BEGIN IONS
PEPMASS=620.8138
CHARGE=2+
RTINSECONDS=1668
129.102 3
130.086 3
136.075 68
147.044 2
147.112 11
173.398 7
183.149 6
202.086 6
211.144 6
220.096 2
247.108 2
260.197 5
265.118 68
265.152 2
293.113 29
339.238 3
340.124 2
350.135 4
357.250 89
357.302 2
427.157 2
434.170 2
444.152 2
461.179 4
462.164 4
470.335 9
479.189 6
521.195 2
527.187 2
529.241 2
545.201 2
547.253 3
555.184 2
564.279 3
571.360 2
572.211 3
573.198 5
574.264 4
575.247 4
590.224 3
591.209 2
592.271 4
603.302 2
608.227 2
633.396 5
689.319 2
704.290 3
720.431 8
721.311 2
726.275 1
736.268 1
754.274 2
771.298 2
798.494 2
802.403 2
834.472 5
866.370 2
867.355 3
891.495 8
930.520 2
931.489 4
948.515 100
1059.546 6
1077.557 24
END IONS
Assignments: y9 = 948.515 | y3 = 357.250 | immonium Y = 136.075 | a2 = 265.118 | b2 = 293.113 | y10 = 1077.557 | y1 = 147.112 | y4 = 470.335 | y6 = 720.431 | y8 = 891.495 | y10-18 = 1059.546 | int IP-28 = 183.149 | int IP = 211.144 | y7 = 834.472 | y5 = 633.396 | y2 = 260.197 | b3 = 350.135 | y9-17 = 931.489 | y1-18 = 129.102 | y3-18 = 339.238 | y1-17 = 130.086 | b6-18 = 590.224 | b8-17 = 867.355 | b7-17 = 754.274 | b6-17 = 591.209 | b8-18 = 866.370 | b5 = 521.195 | b6 = 608.227 | b7 = 771.298
Leading candidate: YEGGNSYIPLK
Reliability: 99%
Precursor mass error: -0.4 ppm
Share of listed intensity explained: 84%
Bond coverage: 10 of 10
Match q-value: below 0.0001
Taxon: Ferrimicrobium acidiphilum

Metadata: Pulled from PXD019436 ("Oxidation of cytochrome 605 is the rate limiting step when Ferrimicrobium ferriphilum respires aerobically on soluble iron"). Species sampled: Ferrimicrobium acidiphilum DSM 19497. Sample conditions: run type: fraction series; strain: DSM 19497; material: cells; fraction: basic reverse phase fraction 08. The protease used was trypsin. Acquired on Orbitrap Fusion with HCD.